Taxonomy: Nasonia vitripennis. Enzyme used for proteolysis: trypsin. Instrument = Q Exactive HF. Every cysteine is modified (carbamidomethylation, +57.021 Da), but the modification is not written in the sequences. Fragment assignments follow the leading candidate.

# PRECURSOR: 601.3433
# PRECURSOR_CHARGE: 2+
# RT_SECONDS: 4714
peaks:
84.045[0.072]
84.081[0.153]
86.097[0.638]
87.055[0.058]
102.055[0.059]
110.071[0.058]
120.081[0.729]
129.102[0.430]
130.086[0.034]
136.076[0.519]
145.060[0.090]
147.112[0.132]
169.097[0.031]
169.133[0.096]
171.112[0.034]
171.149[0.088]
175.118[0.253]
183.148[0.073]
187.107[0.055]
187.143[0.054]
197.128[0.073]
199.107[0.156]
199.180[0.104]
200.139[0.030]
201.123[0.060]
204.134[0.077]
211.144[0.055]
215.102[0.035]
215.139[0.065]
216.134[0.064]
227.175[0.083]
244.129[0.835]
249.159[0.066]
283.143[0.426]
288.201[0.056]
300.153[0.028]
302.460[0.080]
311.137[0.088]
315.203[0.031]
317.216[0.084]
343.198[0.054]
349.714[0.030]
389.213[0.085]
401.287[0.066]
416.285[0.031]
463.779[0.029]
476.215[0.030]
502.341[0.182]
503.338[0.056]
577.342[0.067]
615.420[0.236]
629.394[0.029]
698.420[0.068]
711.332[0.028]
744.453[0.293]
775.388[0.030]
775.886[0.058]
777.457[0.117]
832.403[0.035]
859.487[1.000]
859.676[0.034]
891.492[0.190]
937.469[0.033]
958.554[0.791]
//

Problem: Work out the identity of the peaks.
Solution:
84.045 imm E-H2O
86.097 imm L/I
102.055 imm E
145.060 b2+
175.118 y1+
187.107 internal VD-CO
187.143 internal LT-CO
197.128 internal LT-H2O
199.180 internal LL-CO
215.102 internal VD
215.139 internal LT
216.134 a3+
227.175 internal LL
244.129 b3+
288.201 y2+
315.203 a4+
343.198 b4+
401.287 y3+
502.341 y4+
615.420 y5+
744.453 y6+
859.487 y7+
958.554 y8+

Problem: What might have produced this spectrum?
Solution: SGVVDELTLLR
Confidence: 0.99
Probably co-isolated: FYFDNVVLGK (2+, m/z 601.32): y1+ 147.112, y2+ 204.134, b2+ 311.137, y3+ 317.216, y4+ 416.285, y6+ 629.394, y8+ 891.492